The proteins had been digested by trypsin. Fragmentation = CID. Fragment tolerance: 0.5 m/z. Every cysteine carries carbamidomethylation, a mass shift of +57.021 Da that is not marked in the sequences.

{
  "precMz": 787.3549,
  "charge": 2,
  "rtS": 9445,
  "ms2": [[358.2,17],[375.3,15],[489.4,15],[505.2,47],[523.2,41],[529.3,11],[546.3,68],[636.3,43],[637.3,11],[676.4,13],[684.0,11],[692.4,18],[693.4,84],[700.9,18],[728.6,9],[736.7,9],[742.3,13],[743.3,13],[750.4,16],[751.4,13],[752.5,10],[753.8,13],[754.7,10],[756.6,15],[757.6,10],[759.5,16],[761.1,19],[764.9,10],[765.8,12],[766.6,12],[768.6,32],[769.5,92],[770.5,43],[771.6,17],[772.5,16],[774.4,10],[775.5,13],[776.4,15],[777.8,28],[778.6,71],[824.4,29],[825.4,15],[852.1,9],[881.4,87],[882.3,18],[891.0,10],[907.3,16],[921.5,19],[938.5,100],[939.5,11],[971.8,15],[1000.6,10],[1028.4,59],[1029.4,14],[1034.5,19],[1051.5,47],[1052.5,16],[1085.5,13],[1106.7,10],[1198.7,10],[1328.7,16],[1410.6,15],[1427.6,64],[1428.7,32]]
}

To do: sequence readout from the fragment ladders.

The precursor is at m/z 787.3549, its charge is 2+, and its neutral mass is 1572.695 Da.

y ions read from the C-terminal end; the starting point is water plus a proton (19.018):
y ion 375.3: +356.3 = residues left unassigned
y ion 489.4: +114.1 = N
y ion 546.3: +56.9 = G
y ion 693.4: +147.1 = F
y ion 824.4: +131.0 = M
y ion 938.5: +114.1 = N
y ion 1051.5: +113.0 = L/I
y ion 1198.7: +147.2 = F
Interval from the last y ion to the full peptide (MH+): 375.0 = residues left unassigned

b ladder, starting at 1.007 for a proton, read from the N-terminus:
b ion 523.2: +522.2 = residues left unassigned
b ion 636.3: +113.1 = L/I
b ion 750.4: +114.1 = N
b ion 881.4: +131.0 = M
b ion 1028.4: +147.0 = F
b ion 1085.5: +57.1 = G
b ion 1328.7: +243.2 = a gap consistent with D + K/Q, or E + N, or G + W, or R + S
b ion 1427.6: +98.9 = V
Last b -> MH+ - H2O (whole peptide): 128.1 = K/Q

b 1328.7 plus y 375.3 differs from the neutral mass plus two protons by 129.3 = E

What the steps support is {375.0}FLNMFGNEV(K/Q); they leave the rest open. Read L as L or I.

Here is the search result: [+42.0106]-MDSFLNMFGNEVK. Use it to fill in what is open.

Gap 375.0 -> [+42.0106]-MDS (375.110)
Whole peptide: calculated 1572.695 Da, measured 1572.695.

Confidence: very strong, 99%
Marked peaks:
358.2,y3-NH3 or b3-H2O
375.3,y3
489.4,y4
505.2,b4-H2O
523.2,b4
529.3,y5-NH3
546.3,y5
636.3,b5
637.3,b5 isotope
676.4,y6-NH3
693.4,y6
700.9,y12(2+)
750.4,b6
778.6,p-H2O(2+)
824.4,y7
825.4,y7 isotope
881.4,b7
882.3,b7 isotope
921.5,y8-NH3
938.5,y8
939.5,y8 isotope
1028.4,b8
1029.4,b8 isotope
1034.5,y9-NH3
1051.5,y9
1052.5,y9 isotope
1085.5,b9
1198.7,y10
1328.7,b11
1410.6,b12-NH3
1427.6,b12
1428.7,b12 isotope